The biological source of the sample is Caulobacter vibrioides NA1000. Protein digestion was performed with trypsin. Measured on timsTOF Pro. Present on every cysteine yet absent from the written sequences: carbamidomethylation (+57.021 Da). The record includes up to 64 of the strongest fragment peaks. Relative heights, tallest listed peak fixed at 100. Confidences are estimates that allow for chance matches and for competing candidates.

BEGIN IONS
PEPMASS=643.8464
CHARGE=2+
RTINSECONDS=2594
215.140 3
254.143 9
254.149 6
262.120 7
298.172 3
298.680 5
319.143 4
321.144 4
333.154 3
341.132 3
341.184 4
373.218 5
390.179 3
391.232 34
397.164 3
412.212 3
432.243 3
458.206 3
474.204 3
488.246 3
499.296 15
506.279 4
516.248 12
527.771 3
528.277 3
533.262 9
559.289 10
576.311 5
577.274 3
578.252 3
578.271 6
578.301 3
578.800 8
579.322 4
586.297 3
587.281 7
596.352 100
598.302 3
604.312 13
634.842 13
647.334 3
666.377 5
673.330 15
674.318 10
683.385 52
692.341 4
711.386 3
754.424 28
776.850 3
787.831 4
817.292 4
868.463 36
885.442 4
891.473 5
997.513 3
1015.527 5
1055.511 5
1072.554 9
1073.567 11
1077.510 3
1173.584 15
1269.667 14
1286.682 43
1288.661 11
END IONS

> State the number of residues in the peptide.
Its length is 13 residues.

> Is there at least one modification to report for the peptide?
No modifications to list.

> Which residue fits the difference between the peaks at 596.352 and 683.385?
Difference 87.033, in line with serine (S) (residue mass 87.032).

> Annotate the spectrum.
215.140: b(2)
254.149: b(3)-H2O
262.120: internal FN
298.680: y(6)²⁺
319.143: internal GFN
333.154: internal FNA
390.179: internal GFNA
499.296: y(5)
516.248: b(5)-NH3
527.771: y(11)-H2O²⁺
528.277: y(11)-NH3²⁺
533.262: b(5)
576.311: a(6)
578.301: y(12)-H2O²⁺
578.800: y(12)-NH3²⁺
579.322: y(6)-NH3
586.297: b(6)-H2O
587.281: b(6)-NH3
596.352: y(6)
604.312: b(6)
634.842: parent-H2O²⁺
673.330: b(7)-H2O
674.318: b(7)-NH3
683.385: y(7)
754.424: y(8)
868.463: y(9)
885.442: b(9)
997.513: y(10)-H2O
1015.527: y(10)
1055.511: y(11)-NH3
1072.554: y(11)
1073.567: y(11) iso1
1173.584: y(12)
1286.682: parent

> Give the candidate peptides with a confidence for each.
LTGFNASPPVAGR (99%)

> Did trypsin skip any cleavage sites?
Missed cleavages: none.